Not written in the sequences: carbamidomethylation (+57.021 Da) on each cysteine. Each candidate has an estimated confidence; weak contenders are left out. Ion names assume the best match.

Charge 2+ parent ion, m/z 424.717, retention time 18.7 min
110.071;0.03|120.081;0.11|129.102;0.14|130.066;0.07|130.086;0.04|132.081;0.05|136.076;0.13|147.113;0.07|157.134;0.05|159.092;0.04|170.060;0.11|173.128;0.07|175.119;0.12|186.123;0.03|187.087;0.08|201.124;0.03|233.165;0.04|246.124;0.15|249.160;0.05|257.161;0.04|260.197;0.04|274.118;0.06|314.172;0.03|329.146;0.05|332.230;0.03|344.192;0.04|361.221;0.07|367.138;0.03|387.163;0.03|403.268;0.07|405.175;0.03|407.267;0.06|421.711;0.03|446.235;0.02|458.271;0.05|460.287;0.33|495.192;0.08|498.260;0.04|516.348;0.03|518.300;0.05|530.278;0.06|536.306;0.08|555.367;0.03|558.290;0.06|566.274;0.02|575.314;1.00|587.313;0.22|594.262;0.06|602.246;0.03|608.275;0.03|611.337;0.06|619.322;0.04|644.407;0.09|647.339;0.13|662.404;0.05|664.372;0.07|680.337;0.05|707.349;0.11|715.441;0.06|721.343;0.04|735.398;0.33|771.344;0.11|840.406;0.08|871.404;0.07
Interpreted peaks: y1 +R 175.119, y3 +SV 361.221, y4 +V 460.287, y5 +D 575.314, b2 +SW 274.118, y2-NH3 257.161, y3-NH3 344.192, y5-NH3 558.290, a2 246.124, W immonium 159.092
Peptide: SWDVSVR
P(correct): 90%
Modified residues: none
Elemental formula: C37H57N11O12
Monoisotopic mass: 847.4188 Da
Backbone bonds with an ion: 4 of 6
Measured neutral mass: 847.419 Da
Residues the ladder does not order: S1-W2, S5-V6

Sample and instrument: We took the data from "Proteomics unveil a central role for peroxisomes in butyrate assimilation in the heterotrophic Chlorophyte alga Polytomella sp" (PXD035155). Sample from Polytomella sp. SAG 198.80. Recorded for this sample: strain: SAG 198.80; material: cells; medium: HBP medium with butyrate (1 gC/L); time: exponential growth phase. Proteolytic enzyme: trypsin. What were the spectra measured on? Q Exactive HF.